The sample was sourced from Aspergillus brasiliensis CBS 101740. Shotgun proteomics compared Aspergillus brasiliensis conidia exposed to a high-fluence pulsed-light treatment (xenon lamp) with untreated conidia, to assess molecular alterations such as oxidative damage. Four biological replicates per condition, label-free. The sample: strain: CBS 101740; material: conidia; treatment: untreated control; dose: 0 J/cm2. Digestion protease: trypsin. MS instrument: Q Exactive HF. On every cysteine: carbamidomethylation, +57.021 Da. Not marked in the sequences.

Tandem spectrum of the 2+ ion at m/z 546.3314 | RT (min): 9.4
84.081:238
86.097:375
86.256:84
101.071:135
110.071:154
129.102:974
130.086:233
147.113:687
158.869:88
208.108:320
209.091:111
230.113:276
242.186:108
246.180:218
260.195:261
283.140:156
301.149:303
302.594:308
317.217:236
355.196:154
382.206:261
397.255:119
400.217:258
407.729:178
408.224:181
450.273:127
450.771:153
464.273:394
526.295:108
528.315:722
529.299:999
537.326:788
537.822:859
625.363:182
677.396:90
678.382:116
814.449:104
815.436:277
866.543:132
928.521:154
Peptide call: QPLKVEHLK
Certainty: 0.99
Also possible: none close
Modified residues: none | Error: -1.5 ppm | From protein: Xylulose 5-phosphate/Fructose 6-phosphate phosphoketolase N-terminal domain-containing protein (ASPBRDRAFT_137379, A0A1L9U589) | Location: 58-66 | Protein's organism: Aspergillus brasiliensis | Precursor neutral mass: 1090.648 Da | Residues whose order the peaks leave open: Q1-P2, L3-K4
Ions assigned: 84.081 is immonium K-NH3 | 86.097 is immonium L/I | 101.071 is a1 | 110.071 is immonium H | 129.102 is y1-H2O | 130.086 is y1-NH3 | 147.113 is y1 | 208.108 is b2-H2O | 209.091 is b2-NH3 | 242.186 is y2-H2O | 260.195 is y2 | 397.255 is y3 | 407.729 is b7-H2O^2 | 408.224 is b7-NH3^2 | 450.273 is b4-NH3 | 464.273 is b8-H2O^2 | 526.295 is y4 | 537.326 is p-H2O^2 | 537.822 is p-NH3^2 | 625.363 is y5 | 677.396 is b6-H2O | 678.382 is b6-NH3 | 814.449 is b7-H2O | 815.436 is b7-NH3 | 866.543 is y7 | 928.521 is b8-NH3